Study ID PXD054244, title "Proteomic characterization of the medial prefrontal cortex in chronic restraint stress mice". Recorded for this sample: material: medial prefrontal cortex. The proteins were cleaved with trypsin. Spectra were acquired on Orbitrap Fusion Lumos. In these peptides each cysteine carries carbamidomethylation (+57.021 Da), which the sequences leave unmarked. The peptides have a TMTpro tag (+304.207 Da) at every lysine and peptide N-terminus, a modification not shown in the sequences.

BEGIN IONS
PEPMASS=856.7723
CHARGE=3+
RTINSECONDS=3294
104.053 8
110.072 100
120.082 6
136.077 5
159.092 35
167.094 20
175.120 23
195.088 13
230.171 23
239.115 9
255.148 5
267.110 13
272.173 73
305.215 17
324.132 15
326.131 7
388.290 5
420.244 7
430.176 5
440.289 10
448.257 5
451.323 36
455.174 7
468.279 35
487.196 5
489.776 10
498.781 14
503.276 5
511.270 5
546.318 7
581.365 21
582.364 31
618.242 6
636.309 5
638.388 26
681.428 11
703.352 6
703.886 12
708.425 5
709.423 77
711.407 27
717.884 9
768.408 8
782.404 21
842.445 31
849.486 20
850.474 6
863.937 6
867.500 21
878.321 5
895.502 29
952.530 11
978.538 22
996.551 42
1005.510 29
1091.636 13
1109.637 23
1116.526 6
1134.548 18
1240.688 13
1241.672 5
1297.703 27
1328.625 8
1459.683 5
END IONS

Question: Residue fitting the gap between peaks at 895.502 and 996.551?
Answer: For a gap of 101.049, the match is threonine (T), with residue mass 101.048.

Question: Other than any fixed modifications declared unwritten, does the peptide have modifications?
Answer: None to report.

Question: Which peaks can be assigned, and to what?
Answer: 104.053 [M immonium], 110.072 [H immonium], 136.077 [Y immonium], 159.092 [W immonium], 167.094 [internal GH-CO], 195.088 [internal GH], 239.115 [internal HE-CO], 267.110 [internal HE], 305.215 [whole tag], 324.132 [internal GHE], 326.131 [internal MGH], 430.176 [internal HEY], 440.289 [a1], 451.323 [y1], 455.174 [internal MGHE], 468.279 [b1], 487.196 [internal GHEY], 581.365 [b2], 582.364 [y2], 636.309 [y7++], 638.388 [b3], 681.428 [a4], 709.423 [b4], 711.407 [y3], 717.884 [b10++], 782.404 [b11++], 842.445 [y4], 863.937 [b12++], 895.502 [b5], 978.538 [b6-H2O], 996.551 [b6], 1005.510 [y5], 1091.636 [b7-H2O], 1109.637 [b7], 1134.548 [y6], 1240.688 [b8], 1297.703 [b9], 1328.625 [y8], 1459.683 [y9]

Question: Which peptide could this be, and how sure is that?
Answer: {"YLGAWTLMGHEYMEMK": "very strong"}

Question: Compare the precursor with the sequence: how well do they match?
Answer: Error +3.1 ppm vs. calculated m/z 856.7697.